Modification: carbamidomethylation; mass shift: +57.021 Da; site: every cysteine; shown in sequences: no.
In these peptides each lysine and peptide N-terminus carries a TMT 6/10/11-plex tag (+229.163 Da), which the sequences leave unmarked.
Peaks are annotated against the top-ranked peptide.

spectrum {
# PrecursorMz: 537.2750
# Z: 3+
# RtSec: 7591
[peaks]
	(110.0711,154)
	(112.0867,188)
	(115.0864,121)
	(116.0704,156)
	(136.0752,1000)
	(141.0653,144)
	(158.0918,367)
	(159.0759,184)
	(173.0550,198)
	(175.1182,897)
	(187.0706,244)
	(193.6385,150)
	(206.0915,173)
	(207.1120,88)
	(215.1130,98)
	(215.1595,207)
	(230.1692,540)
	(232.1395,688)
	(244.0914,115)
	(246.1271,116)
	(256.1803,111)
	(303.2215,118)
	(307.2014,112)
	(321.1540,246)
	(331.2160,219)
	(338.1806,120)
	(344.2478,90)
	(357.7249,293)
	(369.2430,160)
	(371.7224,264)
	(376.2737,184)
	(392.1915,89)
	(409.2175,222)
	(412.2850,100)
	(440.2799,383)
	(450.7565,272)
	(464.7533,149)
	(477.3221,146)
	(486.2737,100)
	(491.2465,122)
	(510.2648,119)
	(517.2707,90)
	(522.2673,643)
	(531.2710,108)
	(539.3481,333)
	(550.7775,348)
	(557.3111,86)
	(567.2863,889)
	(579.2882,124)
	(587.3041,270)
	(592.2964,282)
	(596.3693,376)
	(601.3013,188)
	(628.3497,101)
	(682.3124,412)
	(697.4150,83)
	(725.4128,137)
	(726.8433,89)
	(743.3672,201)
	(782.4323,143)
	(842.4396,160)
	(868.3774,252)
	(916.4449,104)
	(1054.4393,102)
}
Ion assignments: 175.1182: y1 +R, 338.1806: y2 +Y, 409.2175: y3 +A, 510.2648: y4 +T, 567.2863: y5 +G, 682.3124: y6 +D, 868.3774: y8 +GE, 1054.4393: y10 +GE, 193.6385: b1^2 +R, 307.2014: b4^2 +AVG, 371.7224: b5^2 +E, 464.7533: b7^2 +GE, 522.2673: b8^2 +D, 550.7775: b9^2 +G, 601.3013: b10^2 +T, 158.0918: y1-NH3, 321.1540: y2-NH3, 392.1915: y3-NH3, 440.2799: b2-NH3, 539.3481: b3-NH3, 596.3693: b4-NH3, 725.4128: b5-NH3, 782.4323: b6-NH3, 592.2964: b10-H2O^2, 531.2710: precursor-H2O^3, 141.0653: GT-H2O internal, 159.0759: GT internal, 173.0550: DG internal, 187.0706: GE internal, 244.0914: GEG internal, 112.0867: Imm-R-NH3, 136.0752: Imm-Y, 230.1692: intact tag
Candidates:
  RAVGEGEDGTAYR - firm, 99%
Modified residues: only the fixed ones | Formula: C64[13C]4H109N20[15N]O24 | Intensity explained: 66% | Cleavages seen: 10 of 12 | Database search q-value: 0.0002 | Organism: Chlamydomonas reinhardtii | Observed mass: 1608.803 Da | Order not fixed by the main ion series: A2-V3, G6-E7
Apparently also in the isolation window: TPEAVDGR/2 at m/z 537.29, with 232.1395: y2, 517.2707: y5, 557.3111: b3, 628.3497: b4, 743.3672: y7, 842.4396: b6

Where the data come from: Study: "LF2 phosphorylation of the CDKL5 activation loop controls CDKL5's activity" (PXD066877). Sample source (organism): Chlamydomonas reinhardtii. Sample details: method: TMT 6-plex, Q Exactive Plus. The protease used was trypsin. Frag. method: HCD.